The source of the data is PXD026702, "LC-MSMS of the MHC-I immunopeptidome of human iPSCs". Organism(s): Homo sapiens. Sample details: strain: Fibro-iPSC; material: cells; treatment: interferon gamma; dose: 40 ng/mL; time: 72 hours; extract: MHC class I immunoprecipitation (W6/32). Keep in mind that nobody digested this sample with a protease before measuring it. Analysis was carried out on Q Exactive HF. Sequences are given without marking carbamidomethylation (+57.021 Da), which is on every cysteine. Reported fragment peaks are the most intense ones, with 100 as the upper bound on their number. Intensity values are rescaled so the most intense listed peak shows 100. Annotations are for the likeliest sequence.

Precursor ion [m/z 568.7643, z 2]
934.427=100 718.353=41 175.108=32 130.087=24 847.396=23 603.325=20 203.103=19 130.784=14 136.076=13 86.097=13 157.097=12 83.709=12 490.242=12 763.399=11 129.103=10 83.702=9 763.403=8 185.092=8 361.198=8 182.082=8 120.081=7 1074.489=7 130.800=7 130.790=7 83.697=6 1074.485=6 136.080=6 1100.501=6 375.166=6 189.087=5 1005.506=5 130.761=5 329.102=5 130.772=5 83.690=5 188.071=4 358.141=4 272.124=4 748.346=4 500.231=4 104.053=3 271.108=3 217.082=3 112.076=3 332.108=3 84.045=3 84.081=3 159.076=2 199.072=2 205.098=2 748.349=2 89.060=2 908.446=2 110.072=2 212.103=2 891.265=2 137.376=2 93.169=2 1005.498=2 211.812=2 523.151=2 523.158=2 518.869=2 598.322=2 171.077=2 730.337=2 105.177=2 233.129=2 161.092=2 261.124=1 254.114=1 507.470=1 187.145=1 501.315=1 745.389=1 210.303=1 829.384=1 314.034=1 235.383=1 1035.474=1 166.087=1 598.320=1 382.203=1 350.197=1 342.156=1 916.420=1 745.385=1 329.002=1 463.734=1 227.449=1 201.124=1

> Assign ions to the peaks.
y1: 205.098
y2: 361.198
y3: 490.242
y4: 603.325
y5: 718.353
y6: 847.396
y7: 934.427
y8: 1035.474
b2: 203.103
y6-H2O: 829.384
y7-H2O: 916.420
b2-H2O: 185.092
b3-H2O: 272.124
a2: 175.108
internal-TS-CO: 161.092
internal-TS-H2O: 171.077
internal-TS: 189.087
internal-SE-H2O: 199.072
internal-SE: 217.082
internal-SED: 332.108
imm(E-H2O): 84.045
imm(L/I): 86.097

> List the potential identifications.
TTSEDIERW
Confidence: 0.99
Other possibilities: none

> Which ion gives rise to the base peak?
m/z 934.427 = y7; the last 7 residues (SEDIERW), charge 1+.

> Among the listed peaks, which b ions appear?
b2.

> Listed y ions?
y1, y2, y3, y4, y5, y6, y7 and y8.

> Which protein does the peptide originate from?
Telomere length regulation protein TEL2 homolog (TELO2, Q9Y4R8), residues 523 to 531.